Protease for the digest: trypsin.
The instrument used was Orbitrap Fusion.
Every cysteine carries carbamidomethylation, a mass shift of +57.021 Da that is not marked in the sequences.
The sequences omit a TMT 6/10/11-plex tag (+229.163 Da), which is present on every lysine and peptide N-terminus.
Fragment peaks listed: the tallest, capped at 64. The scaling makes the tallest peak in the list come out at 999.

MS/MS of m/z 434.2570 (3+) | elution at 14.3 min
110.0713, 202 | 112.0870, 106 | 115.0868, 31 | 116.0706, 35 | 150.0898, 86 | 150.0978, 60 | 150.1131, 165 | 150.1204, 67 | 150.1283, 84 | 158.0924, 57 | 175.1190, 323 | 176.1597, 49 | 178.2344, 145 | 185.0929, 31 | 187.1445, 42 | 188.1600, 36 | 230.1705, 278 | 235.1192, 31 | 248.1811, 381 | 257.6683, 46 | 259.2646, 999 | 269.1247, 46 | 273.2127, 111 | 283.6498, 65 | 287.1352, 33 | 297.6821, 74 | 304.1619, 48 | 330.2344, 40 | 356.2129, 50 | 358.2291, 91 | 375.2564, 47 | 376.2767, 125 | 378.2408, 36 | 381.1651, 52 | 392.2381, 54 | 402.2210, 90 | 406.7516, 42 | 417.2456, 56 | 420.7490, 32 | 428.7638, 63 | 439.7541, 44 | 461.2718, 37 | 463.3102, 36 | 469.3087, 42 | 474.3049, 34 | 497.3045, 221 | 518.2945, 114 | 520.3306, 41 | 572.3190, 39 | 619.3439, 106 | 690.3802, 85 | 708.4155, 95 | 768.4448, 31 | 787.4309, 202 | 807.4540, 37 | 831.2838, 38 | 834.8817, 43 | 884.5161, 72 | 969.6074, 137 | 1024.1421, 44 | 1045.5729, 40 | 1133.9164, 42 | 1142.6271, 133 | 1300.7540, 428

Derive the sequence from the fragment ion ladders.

A precursor at m/z 434.2570 with charge 3+ means a neutral mass of 1299.749 Da.

y series | from C-terminus | start H2O + H+ (19.018):
y1 175.1190: +156.1012 = R
y2 304.1619: +129.0429 = E
y3 417.2456: +113.0837 = L/I
y4 518.2945: +101.0489 = T
y5 619.3439: +101.0494 = T
y6 690.3802: +71.0363 = A
y7 787.4309: +97.0507 = P
Last y ion to whole peptide (MH+): 513.33 = possibly Q + R, after taking off the terminal +229.16 (order not shown)

Start at 1.007 (a proton) and follow the b series from the N-terminus:
b1 358.2291: +357.2218 = Q with the terminal +229.16
b 884.5161: +526.2870 = a gap that this step does not resolve
Last b ion to whole peptide (MH+, less water): 398.23 = a gap that this step does not resolve

From b 358.2291, y 787.4309 and the neutral mass: 156.10 = R

The matching peptide is QRPATTIER; 1299.746 Da is its calculated mass. The steps do not tell L from I, so the letters chosen there are not shown by the ladders.

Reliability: secure, 99%
Peak assignments:
175.1190	y1
304.1619	y2
417.2456	y3
518.2945	y4
619.3439	y5
690.3802	y6
787.4309	y7
358.2291	b1
257.6683	b2^2+
392.2381	b5^2+
884.5161	b6
158.0924	y1-NH3
287.1352	y2-NH3
497.3045	b2-NH3
297.6821	b3-NH3^2+
330.2344	a1
1300.7540	precursor
112.0870	immonium R-NH3
230.1705	whole tag